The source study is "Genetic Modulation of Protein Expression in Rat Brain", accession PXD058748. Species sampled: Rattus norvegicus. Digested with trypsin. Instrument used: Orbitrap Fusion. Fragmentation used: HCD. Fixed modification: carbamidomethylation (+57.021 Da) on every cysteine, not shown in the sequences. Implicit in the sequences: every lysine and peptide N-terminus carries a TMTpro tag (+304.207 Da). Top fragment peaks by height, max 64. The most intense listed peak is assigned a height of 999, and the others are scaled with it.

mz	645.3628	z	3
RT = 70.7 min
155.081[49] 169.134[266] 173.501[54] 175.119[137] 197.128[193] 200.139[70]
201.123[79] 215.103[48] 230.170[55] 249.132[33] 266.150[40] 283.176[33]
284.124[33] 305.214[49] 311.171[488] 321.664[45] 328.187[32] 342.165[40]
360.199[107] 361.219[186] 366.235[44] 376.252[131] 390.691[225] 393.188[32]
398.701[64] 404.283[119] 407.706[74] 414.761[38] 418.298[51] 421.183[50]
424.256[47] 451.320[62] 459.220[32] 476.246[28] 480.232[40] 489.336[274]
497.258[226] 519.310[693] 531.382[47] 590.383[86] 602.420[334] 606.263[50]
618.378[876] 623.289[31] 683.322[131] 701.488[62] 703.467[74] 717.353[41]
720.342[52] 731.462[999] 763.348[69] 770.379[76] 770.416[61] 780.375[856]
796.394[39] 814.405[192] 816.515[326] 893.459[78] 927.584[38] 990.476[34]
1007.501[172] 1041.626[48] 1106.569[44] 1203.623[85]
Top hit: VDVLPVNLPGEHGQR, probability 0.99
Modified residues: only the fixed ones; Calculated mass: 1933.0706 Da; Mass error: -2.1 ppm; Backbone bonds with an ion: 12 of 14; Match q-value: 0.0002; Source protein: Fibronectin (Fn1, P04937); Position in protein: 938-952; Measured neutral mass: 1933.067 Da
What each peak is:
PG internal: 155.081
PV-CO internal: 169.134
y1: 175.119
PV internal: 197.128
DV internal: 215.103
y4++: 249.132
PGE internal: 284.124
cleaved tag: 305.214
PVN internal: 311.171
DVL internal: 328.187
y6++: 342.165
y3: 360.199
y7++: 390.691
b1: 404.283
PGEH internal: 421.183
LPVN internal: 424.256
y4-NH3: 480.232
y4: 497.258
b2: 519.310
a3: 590.383
PGEHGQ internal: 606.263
b3: 618.378
y6: 683.322
a4: 703.467
b4: 731.462
y7-NH3: 763.348
y7: 780.375
y8: 893.459
b6: 927.584
y9-NH3: 990.476
y9: 1007.501
b7: 1041.626
y10: 1106.569
y11: 1203.623